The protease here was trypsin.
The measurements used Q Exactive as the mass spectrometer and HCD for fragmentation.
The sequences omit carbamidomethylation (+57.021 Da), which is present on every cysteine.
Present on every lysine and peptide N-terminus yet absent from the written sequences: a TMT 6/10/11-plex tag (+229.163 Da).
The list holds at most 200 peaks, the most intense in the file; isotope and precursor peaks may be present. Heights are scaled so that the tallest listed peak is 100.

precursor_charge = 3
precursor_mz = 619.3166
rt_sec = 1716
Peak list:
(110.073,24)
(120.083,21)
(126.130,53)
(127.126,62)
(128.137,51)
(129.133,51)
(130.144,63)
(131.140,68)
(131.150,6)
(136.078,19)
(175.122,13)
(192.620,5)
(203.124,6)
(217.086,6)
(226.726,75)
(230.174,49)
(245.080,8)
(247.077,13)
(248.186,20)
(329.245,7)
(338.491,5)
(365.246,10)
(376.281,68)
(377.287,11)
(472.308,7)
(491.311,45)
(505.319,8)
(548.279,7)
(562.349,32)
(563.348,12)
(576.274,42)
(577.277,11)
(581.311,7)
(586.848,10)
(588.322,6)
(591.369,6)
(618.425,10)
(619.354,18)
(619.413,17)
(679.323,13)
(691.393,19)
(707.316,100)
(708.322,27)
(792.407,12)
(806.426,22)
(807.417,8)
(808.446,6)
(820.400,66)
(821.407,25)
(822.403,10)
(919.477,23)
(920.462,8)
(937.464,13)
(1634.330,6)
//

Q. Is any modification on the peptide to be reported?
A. No reportable modification.

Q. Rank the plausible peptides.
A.
  DCAMLVMDEADK [confident]

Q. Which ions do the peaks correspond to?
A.
707.316 b4
131.140 tag reporter
376.281 y1
820.400 b5
130.144 tag reporter
127.126 tag reporter
126.130 tag reporter
129.133 tag reporter
128.137 tag reporter
230.174 intact tag
491.311 y2
576.274 b3
562.349 y3
708.322 b4 isotope
821.407 b5 isotope
919.477 b6
806.426 y5
691.393 y4
679.323 a4
247.077 int MD
937.464 y6
563.348 y3 isotope
792.407 a5
577.277 b3 isotope
377.287 y1 isotope
822.403 b5 2nd isotope
807.417 y5 isotope
245.080 int DE
548.279 a3
217.086 int DE-CO
131.150 tag reporter

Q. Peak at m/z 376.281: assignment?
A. The peak at m/z 376.281 is the ion y1, which here means the last residue (K), charge 1+.

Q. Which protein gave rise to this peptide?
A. DEAD-box ATP-dependent RNA helicase 12 (RH12, Q9M2E0), residues 266 to 277 (shared; other genes: 2).